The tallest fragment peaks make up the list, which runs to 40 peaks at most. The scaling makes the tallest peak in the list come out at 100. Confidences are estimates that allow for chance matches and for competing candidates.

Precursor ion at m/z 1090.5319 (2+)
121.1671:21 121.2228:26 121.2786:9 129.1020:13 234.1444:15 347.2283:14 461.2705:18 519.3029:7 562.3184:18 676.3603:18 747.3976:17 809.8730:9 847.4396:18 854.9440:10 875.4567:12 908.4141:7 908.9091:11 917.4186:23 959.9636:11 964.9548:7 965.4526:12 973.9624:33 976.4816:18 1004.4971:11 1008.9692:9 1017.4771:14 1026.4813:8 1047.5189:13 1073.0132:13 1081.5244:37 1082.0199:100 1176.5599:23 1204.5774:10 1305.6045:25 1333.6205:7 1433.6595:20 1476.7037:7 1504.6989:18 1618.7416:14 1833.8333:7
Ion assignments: 234.14 = y2 +SK, 347.23 = y3 +L, 461.27 = y4 +N, 562.32 = y5 +T, 676.36 = y6 +N, 747.40 = y7 +A, 875.46 = y8 +Q, 1004.50 = y9 +E, 1204.58 = y11 +AE, 1333.62 = y12 +E, 519.30 = b4, 847.44 = b7 +QAE, 976.48 = b8 +E, 1047.52 = b9 +A, 1176.56 = b10 +E, 1305.60 = b11 +E, 1433.66 = b12 +Q, 1504.70 = b13 +A, 1618.74 = b14 +N, 809.87 = b14++, 1833.83 = b16 +TN, 917.42 = b16++, 973.96 = b17++ +L, 1017.48 = b18++ +S, 129.10 = y1-H2O, 908.41 = b16-H2O++, 908.91 = b16-NH3++, 964.95 = b17-H2O++, 965.45 = b17-NH3++, 1008.97 = b18-NH3++, 1476.70 = a13, 1081.52 = prec-H2O++, 1082.02 = prec-NH3++
Top hit: AYKRQAEEAEEQANTNLSK (prob. 0.99)
Elemental formula: C90H146N28O35
Calculated monoisotopic mass: 2179.0505 Da
Error: -0.6 ppm
Explained intensity: 86%
Cleavages seen: 13 of 18
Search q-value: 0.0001
Observed mass: 2179.049 Da

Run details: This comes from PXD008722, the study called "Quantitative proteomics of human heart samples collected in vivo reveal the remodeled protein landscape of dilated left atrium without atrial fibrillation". The sample material stems from Homo sapiens. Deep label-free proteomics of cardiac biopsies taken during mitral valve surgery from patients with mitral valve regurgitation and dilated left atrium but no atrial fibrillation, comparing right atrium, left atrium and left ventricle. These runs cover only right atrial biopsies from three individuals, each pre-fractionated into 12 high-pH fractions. Experimental condition: material: right atrium biopsy; clinical group: mitral valve regurgitation; fraction: 3. Digestion was done with trypsin. Instrument: Q Exactive (fragmentation by HCD).